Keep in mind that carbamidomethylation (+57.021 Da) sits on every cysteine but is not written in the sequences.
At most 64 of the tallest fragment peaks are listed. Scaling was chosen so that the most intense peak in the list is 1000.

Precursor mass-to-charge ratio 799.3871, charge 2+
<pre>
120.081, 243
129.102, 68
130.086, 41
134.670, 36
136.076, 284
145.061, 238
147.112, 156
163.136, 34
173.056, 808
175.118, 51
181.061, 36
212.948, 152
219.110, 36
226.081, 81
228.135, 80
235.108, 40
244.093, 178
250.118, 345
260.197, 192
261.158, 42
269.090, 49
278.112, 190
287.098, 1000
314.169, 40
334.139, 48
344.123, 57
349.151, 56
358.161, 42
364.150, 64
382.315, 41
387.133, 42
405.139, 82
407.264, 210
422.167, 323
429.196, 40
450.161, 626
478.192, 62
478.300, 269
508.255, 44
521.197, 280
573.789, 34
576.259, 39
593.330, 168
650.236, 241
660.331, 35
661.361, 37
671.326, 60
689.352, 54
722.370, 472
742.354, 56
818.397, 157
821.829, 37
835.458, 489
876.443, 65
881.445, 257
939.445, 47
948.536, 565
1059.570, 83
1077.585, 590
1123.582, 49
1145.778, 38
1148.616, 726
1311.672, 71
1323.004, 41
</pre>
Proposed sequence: (carb)-ENYAELLEDAFLK
Estimated confidence: confident, 99%
Modifications: carbamylation on the N-terminus | Molecular formula: C72H108N16O25 | Precursor error: -4.7 ppm | Intensity explained: 83% | Protein's organism: Homo sapiens | Neutral mass: 1596.760 Da | Residues whose order the peaks leave open: none
Assigned peaks: 287.098 = b2, 173.056 = b1, 1148.616 = y10, 450.161 = b3, 1077.585 = y9, 948.536 = y8, 835.458 = y7, 722.370 = y6, 250.118 = int(NY-28), 422.167 = a3, 136.076 = imm(Y), 521.197 = b4, 478.300 = y4, 120.081 = imm(F), 650.236 = b5, 145.061 = a1, 407.264 = y3, 260.197 = y2, 278.112 = int(NY), 593.330 = y5, 147.112 = y1, 1059.570 = y9-18, 1311.672 = y11, 129.102 = y1-18, 364.150 = int(YAE), 478.192 = int(NYAE), 349.151 = int(NYA), 269.090 = b2-18, 334.139 = int(DAF), 261.158 = int(FL), 358.161 = int(LED), 130.086 = y1-17, 314.169 = int(AEL), 429.196 = int(LEDA), 235.108 = int(YA), 219.110 = int(AF)

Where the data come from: Sample from Homo sapiens. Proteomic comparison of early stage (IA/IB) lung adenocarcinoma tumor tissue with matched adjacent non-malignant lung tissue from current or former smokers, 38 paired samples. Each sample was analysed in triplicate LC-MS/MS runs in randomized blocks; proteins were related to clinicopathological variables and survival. Recorded for this sample: material: lung tissue; clinical group: lung adenocarcinoma tumor; method: nanoLC-MS/MS, Q Exactive Plus, data-dependent, label-free. Digestion was done with trypsin. Fragment ions were generated by HCD.